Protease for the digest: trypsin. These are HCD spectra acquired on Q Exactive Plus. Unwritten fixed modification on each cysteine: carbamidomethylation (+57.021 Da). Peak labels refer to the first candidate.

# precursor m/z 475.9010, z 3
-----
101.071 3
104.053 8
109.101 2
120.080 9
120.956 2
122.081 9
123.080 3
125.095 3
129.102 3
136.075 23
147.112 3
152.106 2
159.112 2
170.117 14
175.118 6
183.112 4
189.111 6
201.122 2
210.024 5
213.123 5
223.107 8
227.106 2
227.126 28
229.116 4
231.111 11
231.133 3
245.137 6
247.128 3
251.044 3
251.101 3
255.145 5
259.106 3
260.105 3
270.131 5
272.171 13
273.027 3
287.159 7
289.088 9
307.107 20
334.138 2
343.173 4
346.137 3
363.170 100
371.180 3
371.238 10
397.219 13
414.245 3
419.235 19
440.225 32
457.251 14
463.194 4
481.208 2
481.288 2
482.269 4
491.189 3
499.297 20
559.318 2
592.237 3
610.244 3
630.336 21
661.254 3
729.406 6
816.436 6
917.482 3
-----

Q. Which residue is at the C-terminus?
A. R (arginine).

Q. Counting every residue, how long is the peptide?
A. Residue count: 12.

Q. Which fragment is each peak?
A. imm Q = 101.071 | imm M = 104.053 | imm F = 120.080 | imm Y = 136.075 | y1+ = 175.118 | a2+ = 231.111 | y2-NH3+ = 255.145 | b2+ = 259.106 | y2+ = 272.171 | b3+ = 346.137 | y3+ = 371.238 | y4-H2O+ = 481.288 | y4-NH3+ = 482.269 | b4-H2O+ = 491.189 | y4+ = 499.297 | b5-H2O+ = 592.237 | b5+ = 610.244 | y5+ = 630.336 | y6+ = 729.406 | y7+ = 816.436 | y8+ = 917.482

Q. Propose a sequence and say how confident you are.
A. (pyro)-QFSYTSVMQVPR [99%]

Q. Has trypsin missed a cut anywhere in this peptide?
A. No site was missed.